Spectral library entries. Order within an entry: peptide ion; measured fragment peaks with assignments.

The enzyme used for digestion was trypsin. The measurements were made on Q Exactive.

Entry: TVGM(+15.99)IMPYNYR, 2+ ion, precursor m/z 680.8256
* 130.0862   3%
* 136.0756   33% <imm(Y)>
* 147.1129   9%
* 173.1282   90% <a2>
* 175.1185   32% <y1>
* 188.0371   6%
* 197.1286   2%
* 201.1230   36% <b2>
* 205.0637   27% <internal GM(+15.99)>
* 213.7926   17%
* 215.1387   6%
* 255.1443   3%
* 258.1444   24% <b3>
* 318.1476   11% <internal GM(+15.99)I>
* 405.1786   3% <b4>
* 712.3402   100% <y5>
* 803.3891   5%
* 843.3774   46% <y6>
* 956.4624   29% <y7>
* 1096.5237   56% <y9-CH4SO>
* 1160.5176   13% <y9>
Confidence: 0.99

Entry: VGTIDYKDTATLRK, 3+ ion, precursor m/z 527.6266
* 130.0864   15% <y1-NH3>
* 136.0758   100% <imm(Y)>
* 143.1179   19%
* 147.1130   31% <y1>
* 157.0972   14% <b2>
* 157.1337   15%
* 158.0927   2%
* 159.0765   14% <internal GT>
* 169.1336   12%
* 171.1126   8%
* 173.1285   14%
* 175.1188   44%
* 183.1130   14%
* 185.1649   5%
* 187.1080   11%
* 187.1439   23% <internal TI-CO>
* 197.1285   12% <internal TI-H2O>
* 201.1231   31% <internal ID-CO>
* 207.1127   11%
* 213.0864   7%
* 215.1386   13% <internal TI>
* 218.1502   7%
* 229.1184   7% <internal ID>
* 235.1070   8%
* 244.1652   13%
* 251.1027   4%
* 254.1493   3%
* 258.1445   12% <b3>
* 318.1292   25%
* 335.2282   7%
* 477.3192   25%
* 548.3098   8% <y9(2+)>
* 584.3779   2%
* 605.8225   13% <y10(2+)>
* 626.3047   9%
* 627.8015   7%
* 648.2901   2%
* 662.3677   7% <y11(2+)>
* 689.4288   10% <y6>
* 697.3441   2%
* 712.8914   9% <y12(2+)>
* 732.3953   11% <y13-H2O(2+)>
* 741.3972   27% <y13(2+)>
* 769.3773   8%
* 804.4557   28% <y7>
* 932.5497   11% <y8>
* 1031.2838   2%
Confidence: 0.99

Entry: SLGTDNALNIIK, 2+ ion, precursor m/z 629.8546
* 130.0861   4% <y1-NH3>
* 136.0757   12%
* 141.0659   2% <internal GT-H2O>
* 143.1174   2% <internal LG-CO>
* 147.1127   13% <y1>
* 157.1334   4% <internal AL-CO>
* 159.0762   3% <internal GT>
* 169.1338   3%
* 171.1130   1% <internal LG>
* 173.1284   100% <a2>
* 175.1189   7%
* 185.1284   4% <internal AL>
* 185.1647   1%
* 197.1288   2%
* 199.1801   3% <internal II-CO>
* 200.1393   1% <internal LN-CO>
* 201.1232   23% <b2>
* 213.2812   7%
* 215.1389   2%
* 225.0982   1%
* 227.1752   2% <internal II>
* 228.1344   7% <internal LN>
* 258.1449   6% <b3>
* 260.1970   7% <y2>
* 299.1703   2% <internal NAL>
* 301.1136   1% <internal DNA>
* 324.1652   2%
* 341.2177   2% <internal LNI>
* 373.2798   2% <y3>
* 459.1844   1%
* 487.3238   10% <y4>
* 520.7898   4% <y10-H2O(2+)>
* 585.3306   1%
* 600.4075   7% <y5>
* 664.3495   2%
* 671.4430   4% <y6>
* 781.3805   1%
* 782.3679   3%
* 785.4871   8% <y7>
* 799.3856   2%
* 848.4740   3%
* 900.5126   10% <y8>
* 926.4012   2%
* 1001.5560   4% <y9>
* 1040.5778   4% <y10-H2O>
* 1041.5670   2%
* 1058.5836   34% <y10>
Confidence: 0.99

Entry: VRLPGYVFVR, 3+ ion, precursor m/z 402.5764
* 136.0756   81% <imm(Y)>
* 143.1179   17%
* 145.0495   7%
* 147.1126   17%
* 166.0863   3%
* 175.1189   47% <y1>
* 199.1802   22%
* 202.1069   8%
* 211.9309   14%
* 219.1489   16% <internal VF-CO>
* 247.1434   8% <internal VF>
* 256.1762   3% <b2>
* 274.1863   20% <y2>
* 329.7033   13%
* 421.2551   100% <y3>
* 489.8112   7%
* 520.3239   48% <y4>
* 523.3334   61% <b5>
* 577.3440   29%
* 633.3632   6%
* 658.4037   44% <a6>
* 676.3414   11%
* 686.3969   56% <b6>
* 690.4225   3%
* 1028.2899   6%
Confidence: 0.99